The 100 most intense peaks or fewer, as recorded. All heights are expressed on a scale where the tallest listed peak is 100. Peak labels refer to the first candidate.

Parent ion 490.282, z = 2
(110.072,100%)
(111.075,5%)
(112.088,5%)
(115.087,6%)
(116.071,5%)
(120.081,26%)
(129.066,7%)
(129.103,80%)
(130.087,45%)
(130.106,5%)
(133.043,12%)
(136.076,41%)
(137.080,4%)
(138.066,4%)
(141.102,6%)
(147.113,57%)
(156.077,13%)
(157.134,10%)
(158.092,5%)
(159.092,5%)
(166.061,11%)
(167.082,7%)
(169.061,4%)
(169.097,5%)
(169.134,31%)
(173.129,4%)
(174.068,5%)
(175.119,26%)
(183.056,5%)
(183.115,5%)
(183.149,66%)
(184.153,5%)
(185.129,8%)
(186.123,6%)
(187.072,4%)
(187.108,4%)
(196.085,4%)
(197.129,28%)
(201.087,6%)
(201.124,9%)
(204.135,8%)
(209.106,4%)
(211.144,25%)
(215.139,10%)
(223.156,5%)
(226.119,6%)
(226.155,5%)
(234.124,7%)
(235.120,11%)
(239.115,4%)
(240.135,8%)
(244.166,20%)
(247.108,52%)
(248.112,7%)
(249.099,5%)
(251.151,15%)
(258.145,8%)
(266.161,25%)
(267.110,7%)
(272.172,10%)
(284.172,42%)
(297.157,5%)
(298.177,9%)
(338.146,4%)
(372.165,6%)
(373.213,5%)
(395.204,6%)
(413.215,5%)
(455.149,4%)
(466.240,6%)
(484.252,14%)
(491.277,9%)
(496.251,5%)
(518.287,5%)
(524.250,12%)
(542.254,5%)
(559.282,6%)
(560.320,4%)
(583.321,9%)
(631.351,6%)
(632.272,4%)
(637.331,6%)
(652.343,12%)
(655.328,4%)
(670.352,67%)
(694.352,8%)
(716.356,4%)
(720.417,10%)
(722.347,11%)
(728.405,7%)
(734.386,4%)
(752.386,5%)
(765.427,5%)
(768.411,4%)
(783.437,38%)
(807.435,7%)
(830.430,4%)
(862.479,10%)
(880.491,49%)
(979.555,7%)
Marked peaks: 110.07 -> H immonium; 111.08 -> H immonium 13C; 129.10 -> y1-H2O; 130.09 -> y1-NH3; 130.11 -> y1-H2O 13C; 147.11 -> y1; 169.13 -> a2; 197.13 -> b2; 240.14 -> SVA-H2O internal; 258.15 -> SVA internal; 266.16 -> y2-H2O; 284.17 -> y2; 298.18 -> PLS internal; 338.15 -> AEH internal; 395.20 -> y3-H2O; 413.22 -> y3; 466.24 -> y4-H2O; 484.25 -> y4; 583.32 -> y5; 652.34 -> y6-H2O; 670.35 -> y6; 765.43 -> y7-H2O; 783.44 -> y7; 862.48 -> y8-H2O; 880.49 -> y8; 979.56 -> p
Candidate: VPLSVAEHK (prob. 99%)
Modifications: none
Formula: C44H74N12O13
Monoisotopic mass: 978.5498 Da
Intensity explained: 50%
Bonds covered: 8 of 8
Precursor neutral mass: 978.549 Da

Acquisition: Species listed for the study: Spodoptera frugiperda and Trichoplusia ni. Experimental condition: strain: Sf21; material: cells; extract: tryptic peptides, high pH reversed-phase prefractionated; method: MaxQuant Andromeda peak list, HCD FTMS. For digestion, trypsin was used. The peak lists were processed by MaxQuant, which moves fragments of known charge to their 1+ m/z.